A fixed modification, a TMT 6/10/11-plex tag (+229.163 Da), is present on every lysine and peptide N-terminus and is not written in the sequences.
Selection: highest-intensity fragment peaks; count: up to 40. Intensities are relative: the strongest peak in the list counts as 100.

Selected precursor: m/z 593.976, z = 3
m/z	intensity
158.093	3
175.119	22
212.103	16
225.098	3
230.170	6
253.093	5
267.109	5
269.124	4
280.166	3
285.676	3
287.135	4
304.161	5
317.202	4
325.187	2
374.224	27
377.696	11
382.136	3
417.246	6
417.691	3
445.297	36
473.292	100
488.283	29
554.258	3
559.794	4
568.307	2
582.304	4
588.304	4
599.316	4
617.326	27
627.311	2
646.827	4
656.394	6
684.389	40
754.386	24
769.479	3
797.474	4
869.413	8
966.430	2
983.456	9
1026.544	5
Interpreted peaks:
158.093  y1-NH3
175.119  y1
212.103  int. PN
225.098  int. DH-CO
230.170  whole tag
253.093  int. DH
267.109  int. HE
287.135  y2-NH3
304.161  y2
317.202  b1
325.187  int. PNL
374.224  b2
377.696  y6 2+
382.136  int. DHE
417.246  y3
445.297  a3
473.292  b3
488.283  y4
554.258  int. PNLND
582.304  b9 2+
588.304  precursor-NH3 3+
599.316  y5-H2O
617.326  y5
646.827  b10 2+
656.394  a5
684.389  b5
754.386  y6
769.479  a6
797.474  b6
869.413  y7
966.430  y8-NH3
983.456  y8
1026.544  b8
Putative peptide: SGVPNLNDHEAIER (0.99)
PTMs: only the fixed ones
Theoretical neutral mass: 1778.9114 Da
Protein's organism: Drosophila melanogaster
Measured neutral mass: 1778.906 Da
Order not shown by the fragments: P4-N5

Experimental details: Taxonomy: Drosophila melanogaster. The sample: run type: fraction series; strain: w1118; material: thorax (skeletal muscle), male; mixed conditions: age 1 week and 8 weeks; fraction: 4. Peptides were produced with trypsin as the protease. Which instrument and fragmentation? Orbitrap Fusion and HCD.